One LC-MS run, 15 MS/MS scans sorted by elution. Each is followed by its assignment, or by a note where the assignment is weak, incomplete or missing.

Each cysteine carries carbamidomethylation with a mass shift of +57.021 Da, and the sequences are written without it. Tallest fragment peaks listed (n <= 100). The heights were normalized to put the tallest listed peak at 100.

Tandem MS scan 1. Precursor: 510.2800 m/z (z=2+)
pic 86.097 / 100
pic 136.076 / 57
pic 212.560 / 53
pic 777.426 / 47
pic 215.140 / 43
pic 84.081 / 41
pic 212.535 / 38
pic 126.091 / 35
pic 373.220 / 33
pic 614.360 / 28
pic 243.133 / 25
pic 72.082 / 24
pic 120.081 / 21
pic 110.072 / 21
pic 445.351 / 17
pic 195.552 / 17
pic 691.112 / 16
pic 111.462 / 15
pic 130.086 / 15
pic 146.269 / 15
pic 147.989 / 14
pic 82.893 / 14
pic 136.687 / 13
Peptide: IEYAK(ac)PTR (strong)
Theoretical neutral mass: 1018.5447 Da
Protein match: Heterogeneous nuclear ribonucleoprotein L (Hnrnpl, Q8R081)
Peak identities: [(86.097, "imm L/I"), (126.091, "imm K(ac)-NH3"), (136.076, "imm Y"), (215.140, "a2"), (243.133, "b2"), (373.220, "y3"), (614.360, "y5"), (777.426, "y6")]

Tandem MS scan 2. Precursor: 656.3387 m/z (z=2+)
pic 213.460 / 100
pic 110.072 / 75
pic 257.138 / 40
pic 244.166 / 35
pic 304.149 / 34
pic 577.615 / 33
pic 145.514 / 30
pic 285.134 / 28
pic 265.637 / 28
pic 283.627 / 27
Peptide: HFQLEQDK(ac)PK (weak)
Peak identities: [(110.072, "imm H"), (244.166, "y2"), (257.138, "a2"), (285.134, "b2")]

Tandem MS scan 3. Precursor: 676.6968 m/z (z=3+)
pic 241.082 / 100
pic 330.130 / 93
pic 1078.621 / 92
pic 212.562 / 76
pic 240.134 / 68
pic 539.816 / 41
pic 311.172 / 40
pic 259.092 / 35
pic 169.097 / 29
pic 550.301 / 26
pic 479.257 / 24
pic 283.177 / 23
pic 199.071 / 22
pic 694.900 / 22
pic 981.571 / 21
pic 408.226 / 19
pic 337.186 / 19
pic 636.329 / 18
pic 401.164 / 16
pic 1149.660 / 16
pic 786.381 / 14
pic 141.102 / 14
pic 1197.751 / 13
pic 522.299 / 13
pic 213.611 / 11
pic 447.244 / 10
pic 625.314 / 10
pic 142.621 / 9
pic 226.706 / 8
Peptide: (ac)-SEAAPAAPAAAPPAEKAPAK(ac)K (moderate) or (ac)-SEAAPAAPAAAPPAEK(ac)APAKK (very weak)
The doubt is over which residue is modified.
Protein match: Histone H1.2 (H1-2, P15864)
Peak identities, assuming the first: [(141.102, "int(AP-CO)"), (169.097, "int(AP)"), (240.134, "int(AAP)"), (241.082, "b2-H2O"), (259.092, "b2"), (311.172, "int(AAPA)"), (330.130, "b3"), (337.186, "int(PAAP)"), (401.164, "b4"), (408.226, "int(PAAPA)"), (479.257, "int(PAAPAA)"), (539.816, "y10²⁺"), (694.900, "y14²⁺"), (981.571, "y9"), (1078.621, "y10"), (1149.660, "y11")]

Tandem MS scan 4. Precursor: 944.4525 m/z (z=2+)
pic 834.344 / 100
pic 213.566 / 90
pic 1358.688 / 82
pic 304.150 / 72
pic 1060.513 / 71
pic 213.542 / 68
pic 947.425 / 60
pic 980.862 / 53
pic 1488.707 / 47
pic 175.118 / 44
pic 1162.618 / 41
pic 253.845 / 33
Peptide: SGQQEGAK(ac)LLCGGGAAADR (strong)
Theoretical neutral mass: 1886.8905 Da
Protein match: Aldehyde dehydrogenase, mitochondrial (Aldh2, P47738)
Peak identities: [(175.118, "y1"), (834.344, "y9"), (947.425, "y10"), (1060.513, "y11"), (1358.688, "y14")]

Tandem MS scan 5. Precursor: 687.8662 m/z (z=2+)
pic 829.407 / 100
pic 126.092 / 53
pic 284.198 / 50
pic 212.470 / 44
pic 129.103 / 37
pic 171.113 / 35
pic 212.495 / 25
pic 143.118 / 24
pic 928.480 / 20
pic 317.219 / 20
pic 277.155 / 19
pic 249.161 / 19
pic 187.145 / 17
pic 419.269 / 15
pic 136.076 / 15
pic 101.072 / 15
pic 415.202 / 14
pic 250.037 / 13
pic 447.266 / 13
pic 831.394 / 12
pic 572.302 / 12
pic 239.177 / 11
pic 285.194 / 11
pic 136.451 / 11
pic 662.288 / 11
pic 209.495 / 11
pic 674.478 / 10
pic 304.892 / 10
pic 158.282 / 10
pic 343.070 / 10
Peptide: AVLYVPGNDEK(ac)K (strong)
Theoretical neutral mass: 1373.7191 Da
Protein match: Citramalyl-CoA lyase, mitochondrial (Clybl, Q8R4N0)
Peak identities: [(126.092, "imm K(ac)-NH3"), (129.103, "y1-H2O"), (136.076, "imm Y"), (143.118, "a2"), (171.113, "b2"), (249.161, "int(LY-CO)"), (277.155, "int(LY)"), (284.198, "b3"), (317.219, "y2"), (415.202, "y7²⁺"), (419.269, "a4"), (447.266, "b4"), (829.407, "y7"), (928.480, "y8")]

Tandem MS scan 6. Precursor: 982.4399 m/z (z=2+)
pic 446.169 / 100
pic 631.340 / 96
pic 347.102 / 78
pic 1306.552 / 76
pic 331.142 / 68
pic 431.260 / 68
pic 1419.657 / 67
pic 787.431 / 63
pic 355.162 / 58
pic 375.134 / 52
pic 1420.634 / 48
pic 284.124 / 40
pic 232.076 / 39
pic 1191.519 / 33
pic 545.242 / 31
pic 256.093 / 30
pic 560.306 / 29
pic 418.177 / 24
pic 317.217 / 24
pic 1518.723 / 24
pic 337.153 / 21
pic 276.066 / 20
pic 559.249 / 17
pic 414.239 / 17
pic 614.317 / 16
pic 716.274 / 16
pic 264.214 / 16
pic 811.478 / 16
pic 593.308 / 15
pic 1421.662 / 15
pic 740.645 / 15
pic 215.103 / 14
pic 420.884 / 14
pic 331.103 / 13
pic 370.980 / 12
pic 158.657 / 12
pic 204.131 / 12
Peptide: VDCAVLDCEDGVAENK(ac)K (very strong)
Theoretical neutral mass: 1962.8663 Da
Protein match: Citramalyl-CoA lyase, mitochondrial (Clybl, Q8R4N0)
Peak identities: [(215.103, "b2"), (232.076, "int(CA)"), (276.066, "int(DC)"), (317.217, "y2"), (331.142, "int(CAV)"), (347.102, "int(DCA)"), (375.134, "b3"), (414.239, "y3-NH3"), (418.177, "a4"), (431.260, "y3"), (446.169, "b4"), (545.242, "b5"), (560.306, "y4"), (614.317, "y5-NH3"), (631.340, "y5"), (787.431, "y7"), (1191.519, "y10"), (1306.552, "y11"), (1419.657, "y12"), (1518.723, "y13")]

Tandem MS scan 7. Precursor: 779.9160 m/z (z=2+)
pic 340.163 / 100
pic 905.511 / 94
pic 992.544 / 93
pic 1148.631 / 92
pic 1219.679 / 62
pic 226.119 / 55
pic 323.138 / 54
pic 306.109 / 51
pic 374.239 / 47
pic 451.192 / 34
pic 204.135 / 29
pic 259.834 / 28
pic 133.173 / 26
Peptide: NPQAGVSPFSSLK(ac)GK (strong)
Theoretical neutral mass: 1557.8151 Da
Protein match: B-cell CLL/lymphoma 9-like protein (Bcl9l, Q67FY2)
Peak identities: [(204.135, "y2"), (226.119, "int(PQ)"), (323.138, "b3-NH3"), (340.163, "b3"), (374.239, "y3"), (451.192, "b5-NH3"), (905.511, "y8"), (992.544, "y9"), (1148.631, "y11"), (1219.679, "y12")]

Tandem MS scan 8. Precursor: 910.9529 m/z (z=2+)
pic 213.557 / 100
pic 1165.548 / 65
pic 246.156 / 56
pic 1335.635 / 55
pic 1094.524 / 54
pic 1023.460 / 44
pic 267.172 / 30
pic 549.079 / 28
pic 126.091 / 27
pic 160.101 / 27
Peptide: EVSGIK(ac)AAYEAELGDAR (strong)
Theoretical neutral mass: 1819.8952 Da
Protein match: Prelamin-A/C (Lmna, P48678)
Peak identities: [(126.091, "imm K(ac)-NH3"), (246.156, "y2"), (1023.460, "y9"), (1094.524, "y10"), (1165.548, "y11"), (1335.635, "y12")]

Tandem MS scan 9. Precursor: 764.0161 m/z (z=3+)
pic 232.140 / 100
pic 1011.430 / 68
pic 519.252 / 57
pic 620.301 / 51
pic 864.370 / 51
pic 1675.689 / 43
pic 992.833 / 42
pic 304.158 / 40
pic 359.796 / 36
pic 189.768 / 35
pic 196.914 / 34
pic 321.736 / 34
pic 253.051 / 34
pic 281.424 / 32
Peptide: TTVFSCNLGEK(ac)FDETTADGR (strong)
Theoretical neutral mass: 2289.0219 Da
Protein match: Fatty acid-binding protein 5 (Fabp5, Q05816)
Peak identities: [(232.140, "y2"), (519.252, "y5"), (620.301, "y6"), (864.370, "y8"), (1011.430, "y9")]

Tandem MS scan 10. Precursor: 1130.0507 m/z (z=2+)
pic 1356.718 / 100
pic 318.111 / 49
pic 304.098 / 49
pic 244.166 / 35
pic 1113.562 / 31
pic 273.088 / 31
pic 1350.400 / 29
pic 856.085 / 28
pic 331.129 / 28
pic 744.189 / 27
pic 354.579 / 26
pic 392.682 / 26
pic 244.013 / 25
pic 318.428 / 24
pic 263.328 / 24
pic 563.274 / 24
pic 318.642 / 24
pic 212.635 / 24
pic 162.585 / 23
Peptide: DAMLENQTPELFQDVNK(ac)PK (weak)
Peak identities: [(244.166, "y2"), (318.111, "b3"), (1356.718, "y11")]

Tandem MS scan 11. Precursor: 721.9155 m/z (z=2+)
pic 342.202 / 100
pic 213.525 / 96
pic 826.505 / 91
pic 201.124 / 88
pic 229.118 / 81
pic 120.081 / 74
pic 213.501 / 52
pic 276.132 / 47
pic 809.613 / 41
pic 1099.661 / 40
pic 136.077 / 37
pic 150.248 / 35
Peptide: DLLFQPVAELK(ac)K (moderate) or DLLFQPVAELKK(ac) (very weak)
The doubt is over which residue is modified.
Protein match: ATP-dependent 6-phosphofructokinase, platelet type (Pfkp, Q9WUA3)
Peak identities, assuming the first: [(120.081, "imm F"), (201.124, "a2"), (229.118, "b2"), (276.132, "int(FQ)"), (342.202, "b3"), (826.505, "y7")]

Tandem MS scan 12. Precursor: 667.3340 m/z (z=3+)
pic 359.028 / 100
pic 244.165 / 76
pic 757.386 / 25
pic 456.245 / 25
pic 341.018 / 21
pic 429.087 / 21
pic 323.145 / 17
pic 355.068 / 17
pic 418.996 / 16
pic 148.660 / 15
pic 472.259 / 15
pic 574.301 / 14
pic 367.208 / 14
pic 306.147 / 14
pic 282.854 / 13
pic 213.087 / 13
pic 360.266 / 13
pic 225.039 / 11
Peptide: AAYFGIYDTAK(ac)GMLPDPK (weak)
Peak identities: [(244.165, "y2"), (306.147, "b3"), (456.245, "y4"), (472.259, "int(K(ac)GML)"), (757.386, "y7")]

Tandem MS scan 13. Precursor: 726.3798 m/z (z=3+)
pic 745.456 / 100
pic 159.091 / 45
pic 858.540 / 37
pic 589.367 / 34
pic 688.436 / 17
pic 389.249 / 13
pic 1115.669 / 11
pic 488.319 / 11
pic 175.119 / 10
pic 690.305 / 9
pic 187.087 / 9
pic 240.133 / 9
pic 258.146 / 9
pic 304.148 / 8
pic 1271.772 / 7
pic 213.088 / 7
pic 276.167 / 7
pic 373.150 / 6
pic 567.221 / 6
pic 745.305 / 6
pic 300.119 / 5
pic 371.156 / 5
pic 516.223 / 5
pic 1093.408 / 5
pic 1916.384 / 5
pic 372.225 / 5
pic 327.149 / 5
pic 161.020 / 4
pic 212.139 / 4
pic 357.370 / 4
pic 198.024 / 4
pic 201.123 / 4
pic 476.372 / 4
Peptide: EGWPDSAYGVSK(ac)LGVTVLTR (very strong)
Theoretical neutral mass: 2176.1164 Da
Protein match: Carbonyl reductase [NADPH] 3 (Cbr3, Q8K354)
Peak identities: [(159.091, "imm W"), (175.119, "y1"), (201.123, "int(VT)"), (213.088, "int(PD)"), (240.133, "int(SK(ac)-H2O)"), (258.146, "int(SK(ac))"), (276.167, "y2"), (300.119, "int(PDS)"), (371.156, "int(PDSA)"), (372.225, "y3-NH3"), (373.150, "b3"), (389.249, "y3"), (488.319, "y4"), (567.221, "b5-H2O"), (589.367, "y5"), (688.436, "y6"), (745.456, "y7"), (858.540, "y8"), (1115.669, "y10"), (1271.772, "y12")]

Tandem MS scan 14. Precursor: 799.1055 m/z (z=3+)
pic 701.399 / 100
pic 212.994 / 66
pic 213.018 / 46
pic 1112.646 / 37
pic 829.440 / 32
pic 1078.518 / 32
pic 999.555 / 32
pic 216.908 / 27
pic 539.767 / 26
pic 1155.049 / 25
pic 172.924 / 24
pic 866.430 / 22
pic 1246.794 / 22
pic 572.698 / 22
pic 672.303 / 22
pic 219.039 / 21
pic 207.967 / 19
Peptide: NPMVETLGTVLQLK(ac)QPLNTTR (strong)
Theoretical neutral mass: 2394.2941 Da
Protein match: Tyrosine-protein phosphatase non-receptor type 11 (Ptpn11, P35235)
Peak identities: [(672.303, "b6"), (701.399, "y6"), (829.440, "y7"), (999.555, "y8"), (1112.646, "y9")]

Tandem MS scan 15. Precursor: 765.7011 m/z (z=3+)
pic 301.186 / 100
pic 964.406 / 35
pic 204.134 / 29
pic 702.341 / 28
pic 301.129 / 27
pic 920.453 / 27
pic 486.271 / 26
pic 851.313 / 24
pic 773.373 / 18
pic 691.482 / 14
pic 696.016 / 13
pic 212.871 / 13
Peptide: YHDFGCALLANLFASEGQPGK (strong)
Theoretical neutral mass: 2294.0790 Da
Peak identities: [(204.134, "y2"), (301.129, "b2"), (301.186, "y3"), (486.271, "y5"), (702.341, "y7"), (773.373, "y8"), (851.313, "b7"), (920.453, "y9"), (964.406, "b8")]

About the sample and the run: Taxonomy: Mus musculus. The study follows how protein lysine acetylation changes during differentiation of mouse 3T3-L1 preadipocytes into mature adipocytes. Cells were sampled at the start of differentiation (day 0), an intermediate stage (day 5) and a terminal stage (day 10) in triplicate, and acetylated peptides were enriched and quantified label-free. Conditions of this sample: strain: 3T3-L1; material: differentiating adipocyte cells; extract: acetyl-lysine peptide immunoaffinity enrichment. Proteolytic enzyme: trypsin. The data come from Q Exactive HF.